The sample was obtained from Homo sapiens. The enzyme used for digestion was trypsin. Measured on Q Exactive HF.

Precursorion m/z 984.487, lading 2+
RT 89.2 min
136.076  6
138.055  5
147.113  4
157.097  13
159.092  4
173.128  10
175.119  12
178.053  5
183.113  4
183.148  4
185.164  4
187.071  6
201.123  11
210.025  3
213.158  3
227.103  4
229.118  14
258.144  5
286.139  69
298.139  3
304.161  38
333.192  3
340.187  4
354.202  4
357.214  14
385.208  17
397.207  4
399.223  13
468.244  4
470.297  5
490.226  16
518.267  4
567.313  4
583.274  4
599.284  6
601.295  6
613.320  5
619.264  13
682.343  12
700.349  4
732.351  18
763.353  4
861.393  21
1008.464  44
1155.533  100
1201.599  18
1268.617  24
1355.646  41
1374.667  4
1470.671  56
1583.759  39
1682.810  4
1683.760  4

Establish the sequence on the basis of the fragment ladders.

Charge 2+ and m/z 984.487 put the neutral mass of the precursor at 1966.959 Da.

Reading the y ions from the C-terminus, with water plus a proton (19.018) as the start:
y1 175.119: +156.101 = R
y2 304.161: +129.042 = E
y(n) 490.226: +186.065 = a gap that fits W, or A + D, or E + G (order open)
y(n) 619.264: +129.038 = E
y(n) 732.351: +113.087 = L/I
y(n) 861.393: +129.042 = E
y(n) 1008.464: +147.071 = F
y(n) 1155.533: +147.069 = F
y(n) 1268.617: +113.084 = L/I
y(n) 1355.646: +87.029 = S
y(n) 1470.671: +115.025 = perhaps D
y(n) 1583.759: +113.088 = L/I
y(n) 1682.810: +99.051 = V
Whole peptide (MH+) minus the last y ion: 285.16 = a gap that fits E + R, or V + W (order open)

b ions read from the N-terminal end; the starting point is a proton (1.007):
b(n) 157.097: +156.090 = a gap that fits R, or G + V (order open)
b(n) 286.139: +129.042 = E
b(n) 385.208: +99.069 = V
b(n) 613.320: +228.112 = a gap that fits D + L/I, or E + V, or M + P (order open)
b(n) 700.349: +87.029 = S

Sequence with mass gaps: [gap 156.090]EVL[gap 115.025]SLFFELE[gap 186.065]ER. Read L as L or I.

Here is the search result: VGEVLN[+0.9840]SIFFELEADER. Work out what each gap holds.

Gap 156.090 -> VG (156.090)
Gap 115.025 -> N[+0.9840] (115.027)
Gap 186.065 -> AD (186.064)
Whole peptide: calculated 1966.952 Da, measured 1966.959.

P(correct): 0.99
Identified fragments: 157.10 (b2); 173.13 (int(SI-CO)); 175.12 (y1); 183.11 (int(SI-H2O)); 185.16 (int(VL-CO)); 187.07 (int(GE)); 201.12 (int(SI)); 213.16 (int(VL)); 229.12 (int(EV)); 258.14 (a3); 286.14 (b3); 304.16 (y2); 357.21 (a4); 385.21 (b4); 399.22 (int(GEVL)); 490.23 (y4); 613.32 (b6); 619.26 (y5); 682.34 (b7-H2O); 700.35 (b7); 732.35 (y6); 861.39 (y7); 1008.46 (y8); 1155.53 (y9); 1268.62 (y10); 1355.65 (y11); 1470.67 (y12); 1583.76 (y13); 1682.81 (y14)